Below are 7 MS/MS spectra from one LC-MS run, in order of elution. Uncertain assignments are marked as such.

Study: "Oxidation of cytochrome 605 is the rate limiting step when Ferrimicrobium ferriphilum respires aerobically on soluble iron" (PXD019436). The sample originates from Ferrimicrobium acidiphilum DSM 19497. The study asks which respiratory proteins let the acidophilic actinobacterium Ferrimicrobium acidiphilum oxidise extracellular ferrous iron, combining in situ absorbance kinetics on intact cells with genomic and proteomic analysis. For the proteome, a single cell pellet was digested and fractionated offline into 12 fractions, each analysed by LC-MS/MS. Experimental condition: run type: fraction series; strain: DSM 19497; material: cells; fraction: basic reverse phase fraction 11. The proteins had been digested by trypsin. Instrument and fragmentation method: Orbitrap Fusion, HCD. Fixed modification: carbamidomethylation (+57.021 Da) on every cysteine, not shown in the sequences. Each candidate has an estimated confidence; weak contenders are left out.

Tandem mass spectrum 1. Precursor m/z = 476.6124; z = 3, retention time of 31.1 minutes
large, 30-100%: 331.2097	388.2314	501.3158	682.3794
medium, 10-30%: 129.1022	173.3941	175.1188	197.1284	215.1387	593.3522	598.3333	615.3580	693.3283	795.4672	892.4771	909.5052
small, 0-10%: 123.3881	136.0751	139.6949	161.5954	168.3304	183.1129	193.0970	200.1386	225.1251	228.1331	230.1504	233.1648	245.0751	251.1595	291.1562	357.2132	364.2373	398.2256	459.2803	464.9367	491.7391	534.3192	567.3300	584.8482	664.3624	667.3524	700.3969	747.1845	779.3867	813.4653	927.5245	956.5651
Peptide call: ELTKLDLNLGGVR 99%
Mods: none; Monoisotopic mass: 1426.8144 Da; Share of listed intensity explained: 68%; Backbone bonds with an ion: 8 of 12; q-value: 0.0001; From protein: Small ribosomal subunit protein uS2 (rpsB, A0A0D8FWS9); Precursor neutral mass: 1426.815 Da
Fragment matches: y4+ 388.2314, b6-H2O+ 682.3794, y5+ 501.3158, y3+ 331.2097, y6-NH3+ 598.3333, b8-H2O+ 909.5052, y6+ 615.3580, b7-H2O+ 795.4672, a2+ 215.1387, y1+ 175.1188, y11++ 593.3522, y9+ 956.5651, TK internal 230.1504, b8+ 927.5245, KLD internal 357.2132, b7+ 813.4653, y5++ 251.1595, b6+ 700.3969, b2-H2O+ 225.1251, y10-NH3++ 534.3192, y11-NH3++ 584.8482, b4-NH3++ 228.1331

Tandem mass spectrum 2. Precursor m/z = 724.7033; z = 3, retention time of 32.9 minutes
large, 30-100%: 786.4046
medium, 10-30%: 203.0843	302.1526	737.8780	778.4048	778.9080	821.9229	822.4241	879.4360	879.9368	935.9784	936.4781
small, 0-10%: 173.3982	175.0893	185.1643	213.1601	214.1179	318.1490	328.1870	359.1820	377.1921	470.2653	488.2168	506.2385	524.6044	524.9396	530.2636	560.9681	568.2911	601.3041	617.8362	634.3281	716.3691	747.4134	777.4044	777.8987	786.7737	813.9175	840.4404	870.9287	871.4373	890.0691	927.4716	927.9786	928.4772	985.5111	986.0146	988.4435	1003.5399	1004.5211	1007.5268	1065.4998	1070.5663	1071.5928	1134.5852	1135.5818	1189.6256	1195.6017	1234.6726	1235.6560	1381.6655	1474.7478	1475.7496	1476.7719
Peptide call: MAVLDAPPGMSVQQIKEW[+15.9949]R 99%
Mods: oxidation on W18; Monoisotopic mass: 2171.0867 Da; Share of listed intensity explained: 76%; Backbone bonds with an ion: 12 of 18; From protein: Phage tail sheath protein (FEAC_28460, A0A0D8FR14); Precursor neutral mass: 2171.088 Da
Fragment matches: y13++ 786.4046, y16++ isotope 936.4781, y15++ isotope 879.9368, y14++ isotope 822.4241, y15++ 879.4360, b2+ 203.0843, b3+ 302.1526, y14++ 821.9229, y16++ 935.9784, y12++ 737.8780, y12+ isotope 1475.7496, y12+ 1474.7478, y2-H2O+ 359.1820, y16-NH3++ 2nd isotope 928.4772, y17++ isotope 986.0146, a2+ 175.0893, y17++ 985.5111, b5+ 530.2636, y9+ 1189.6256, y13-NH3++ 777.8987, y16-NH3++ isotope 927.9786, MSV internal 318.1490, y7+ 1003.5399, y5+ 747.4134, VL-CO internal 185.1643, b6+ 601.3041, VLD internal 328.1870, b8-H2O+ 777.4044, y4+ 634.3281, y15-NH3++ 870.9287, y16-NH3++ 927.4716, y2+ 377.1921, y3+ 506.2385, VL internal 213.1601

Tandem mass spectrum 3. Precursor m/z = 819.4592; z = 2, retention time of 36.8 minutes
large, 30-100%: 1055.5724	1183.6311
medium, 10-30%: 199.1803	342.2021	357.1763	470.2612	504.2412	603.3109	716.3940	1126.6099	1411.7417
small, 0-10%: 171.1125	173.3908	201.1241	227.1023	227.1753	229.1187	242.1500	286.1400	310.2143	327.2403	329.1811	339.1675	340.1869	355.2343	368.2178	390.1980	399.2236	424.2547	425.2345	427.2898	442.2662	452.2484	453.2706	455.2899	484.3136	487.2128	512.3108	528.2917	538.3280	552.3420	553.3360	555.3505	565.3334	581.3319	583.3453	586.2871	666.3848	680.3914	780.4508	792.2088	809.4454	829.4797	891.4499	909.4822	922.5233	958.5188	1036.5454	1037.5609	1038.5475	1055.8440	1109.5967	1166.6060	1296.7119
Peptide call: LLDLGAPEIIVNNEK 99%
Mods: none; Monoisotopic mass: 1636.9036 Da; Share of listed intensity explained: 85%; Backbone bonds with an ion: 11 of 14; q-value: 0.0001; From protein: DNA-directed RNA polymerase subunit beta' (rpoC, A0A0D8FX28); Precursor neutral mass: 1636.904 Da
Fragment matches: y9+ 1055.5724, y11+ 1183.6311, b3+ 342.2021, y13+ 1411.7417, y4+ 504.2412, y5+ 603.3109, y10+ 1126.6099, DLGA internal 357.1763, a2+ 199.1803, y6+ 716.3940, y9-NH3+ 1038.5475, y9++ 528.2917, b2+ 227.1753, y12+ 1296.7119, DLG internal 286.1400, b6+ 583.3453, y7+ 829.4797, LDLG internal 399.2236, LGA internal 242.1500, PEI internal 340.1869, b5+ 512.3108, a6+ 555.3505, PEII internal 453.2706, y8+ 958.5188, y11-NH3+ 1166.6060, LD internal 229.1187, LD-CO internal 201.1241, y4-NH3+ 487.2128, b6-H2O+ 565.3334, y9-H2O+ 1037.5609, y3+ 390.1980, PEIIV internal 552.3420, a4+ 427.2898, PE internal 227.1023, b8+ 809.4454, LG internal 171.1125, PEIIVN internal 666.3848, b7+ 680.3914, a5+ 484.3136, b4+ 455.2899, b9+ 922.5233, y5-NH3+ 586.2871

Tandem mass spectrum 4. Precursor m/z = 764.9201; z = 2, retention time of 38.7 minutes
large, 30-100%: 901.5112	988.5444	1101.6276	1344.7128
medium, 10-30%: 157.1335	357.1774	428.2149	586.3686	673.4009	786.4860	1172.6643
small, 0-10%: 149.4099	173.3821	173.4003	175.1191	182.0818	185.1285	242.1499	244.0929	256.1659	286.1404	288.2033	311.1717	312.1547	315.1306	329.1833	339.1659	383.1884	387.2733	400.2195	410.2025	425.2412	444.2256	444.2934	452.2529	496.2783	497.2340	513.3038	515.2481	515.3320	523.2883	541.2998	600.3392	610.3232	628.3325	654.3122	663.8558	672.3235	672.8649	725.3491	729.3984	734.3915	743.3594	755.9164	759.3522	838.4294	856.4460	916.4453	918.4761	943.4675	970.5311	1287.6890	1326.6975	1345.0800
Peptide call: AIGDALSDLSAAGVIR 99%
Mods: none; Monoisotopic mass: 1527.8257 Da; Share of listed intensity explained: 90%; Backbone bonds with an ion: 15 of 15; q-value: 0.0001; From protein: Valine--tRNA ligase (valS, A0A0D8FVX9); Precursor neutral mass: 1527.826 Da
Fragment matches: y10+ 988.5444, y11+ 1101.6276, y14+ 1344.7128, y9+ 901.5112, y7+ 673.4009, y8+ 786.4860, b5+ 428.2149, y12+ 1172.6643, a2+ 157.1335, y6+ 586.3686, b4+ 357.1774, precursor-H2O++ 755.9164, b2+ 185.1285, y4+ 444.2934, y5+ 515.3320, b6+ 541.2998, a6+ 513.3038, a5+ 400.2195, y13+ 1287.6890, b8+ 743.3594, GDA internal 244.0929, y2+ 288.2033, b8-H2O+ 725.3491, y10-H2O+ 970.5311, b5-H2O+ 410.2025, b4-H2O+ 339.1659, IGD internal 286.1404, b7+ 628.3325, y1+ 175.1191, y14-H2O+ 1326.6975, a4+ 329.1833, b7-H2O+ 610.3232, b3+ 242.1499, y14++ 672.8649, y14-H2O++ 663.8558, b9+ 856.4460, a7+ 600.3392, b9-H2O+ 838.4294, y3+ 387.2733, b10+ 943.4675, y15++ 729.3984, b6-H2O+ 523.2883

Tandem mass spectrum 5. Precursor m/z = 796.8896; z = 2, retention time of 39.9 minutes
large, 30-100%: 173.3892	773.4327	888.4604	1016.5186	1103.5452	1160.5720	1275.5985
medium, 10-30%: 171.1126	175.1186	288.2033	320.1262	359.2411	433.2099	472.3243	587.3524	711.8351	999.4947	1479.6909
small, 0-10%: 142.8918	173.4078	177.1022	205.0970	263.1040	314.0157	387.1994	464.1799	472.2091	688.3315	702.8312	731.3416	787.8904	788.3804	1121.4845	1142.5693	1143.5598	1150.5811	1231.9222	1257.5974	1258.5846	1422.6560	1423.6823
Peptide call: LGFDGSQDWDLALR 99%
Mods: none; Monoisotopic mass: 1591.7631 Da; Share of listed intensity explained: 85%; Backbone bonds with an ion: 13 of 13; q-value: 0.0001; From protein: Hyaluronan synthase (hyaD2, A0A0D8FWF3); Precursor neutral mass: 1591.765 Da
Fragment matches: y10+ 1160.5720, y11+ 1275.5985, y7+ 888.4604, y6+ 773.4327, y8+ 1016.5186, y9+ 1103.5452, y4+ 472.3243, y5+ 587.3524, y13+ 1479.6909, y3+ 359.2411, b4+ 433.2099, y8-NH3+ 999.4947, y1+ 175.1186, GFD internal 320.1262, y2+ 288.2033, b2+ 171.1126, y12++ 711.8351, FD internal 263.1040, precursor-NH3++ 788.3804, GF-CO internal 177.1022, y13-H2O++ 731.3416, GF internal 205.0970, y12+ 1422.6560, y12-H2O++ 702.8312, precursor-H2O++ 787.8904, y10-H2O+ 1142.5693, y11-H2O+ 1257.5974

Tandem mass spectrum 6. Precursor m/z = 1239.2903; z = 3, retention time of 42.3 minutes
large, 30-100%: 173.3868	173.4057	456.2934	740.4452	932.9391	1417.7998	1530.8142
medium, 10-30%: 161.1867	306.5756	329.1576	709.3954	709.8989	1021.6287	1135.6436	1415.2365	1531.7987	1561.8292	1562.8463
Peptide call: ATSNYVSANGDEVLFETTLAAGSPGQNPAINAVPAIR 60% / anything else 40%
Precursor neutral mass: 3714.849 Da
Fragment matches: y4+ 456.2934, y14+ 1417.7998, y7+ 740.4452, y31-H2O++ 1531.7987, y14++ isotope 709.8989, y14++ 709.3954, y10+ 1021.6287, y11+ 1135.6436, y16+ 1561.8292

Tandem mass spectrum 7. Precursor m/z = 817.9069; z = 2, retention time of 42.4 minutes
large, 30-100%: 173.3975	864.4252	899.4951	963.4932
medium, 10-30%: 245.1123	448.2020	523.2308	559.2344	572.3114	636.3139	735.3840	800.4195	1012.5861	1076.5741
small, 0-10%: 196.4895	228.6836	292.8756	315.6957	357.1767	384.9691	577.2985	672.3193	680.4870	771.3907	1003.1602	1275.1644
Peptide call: SDLDQIVEVLSNM[+15.9949]R 90%
Mods: oxidation on M13; Monoisotopic mass: 1633.7981 Da; Share of listed intensity explained: 54%; Backbone bonds with an ion: 6 of 13; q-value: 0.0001; From protein: Putative sugar kinase YdjH (ydjH, A0A0D8FYT1); Precursor neutral mass: 1633.799 Da
Fragment matches: y8+ 963.4932, y8-CH4SO+ 899.4951, y7+ 864.4252, y9+ 1076.5741, y4+ 523.2308, y5+ 636.3139, y5-CH4SO+ 572.3114, y9-CH4SO+ 1012.5861, y6+ 735.3840, b5+ 559.2344, b7+ 771.3907, b6+ 672.3193, LDQ internal 357.1767